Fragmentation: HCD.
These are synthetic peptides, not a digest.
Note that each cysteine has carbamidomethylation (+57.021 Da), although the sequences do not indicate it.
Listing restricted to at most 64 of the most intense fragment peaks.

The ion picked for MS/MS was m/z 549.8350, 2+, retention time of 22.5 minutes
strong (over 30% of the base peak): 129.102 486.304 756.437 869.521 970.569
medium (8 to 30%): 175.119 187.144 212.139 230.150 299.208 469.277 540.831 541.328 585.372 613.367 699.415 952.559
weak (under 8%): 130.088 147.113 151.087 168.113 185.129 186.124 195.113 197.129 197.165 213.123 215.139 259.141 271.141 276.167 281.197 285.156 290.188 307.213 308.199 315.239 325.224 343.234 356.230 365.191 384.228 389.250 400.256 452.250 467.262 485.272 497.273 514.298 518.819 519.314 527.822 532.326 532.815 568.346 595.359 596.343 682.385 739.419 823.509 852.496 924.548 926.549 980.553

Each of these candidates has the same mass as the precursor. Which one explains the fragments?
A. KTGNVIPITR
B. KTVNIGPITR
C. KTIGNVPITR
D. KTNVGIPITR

C, i.e. KTIGNVPITR. Matched b and y ion counts: 10 for A, 10 for B, 16 for C and 10 for D.

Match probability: 0.99
Annotation: 175.119 y1; 276.167 y2; 389.250 y3; 486.304 y4; 585.372 y5; 699.415 y6; 756.437 y7; 869.521 y8; 970.569 y9; 230.150 b2; 343.234 b3; 400.256 b4; 514.298 b5; 613.367 b6; 823.509 b8; 924.548 b9; 259.141 y2-NH3; 469.277 y4-NH3; 568.346 y5-NH3; 682.385 y6-NH3; 852.496 y8-NH3; 952.559 y9-H2O; 212.139 b2-H2O; 213.123 b2-NH3; 325.224 b3-H2O; 497.273 b5-NH3; 595.359 b6-H2O; 596.343 b6-NH3; 315.239 a3; 540.831 p-H2O^2+; 541.328 p-NH3^2+; 187.144 TI-CO internal; 197.129 VP internal; 215.139 TI internal; 271.141 GNV internal; 285.156 IGN internal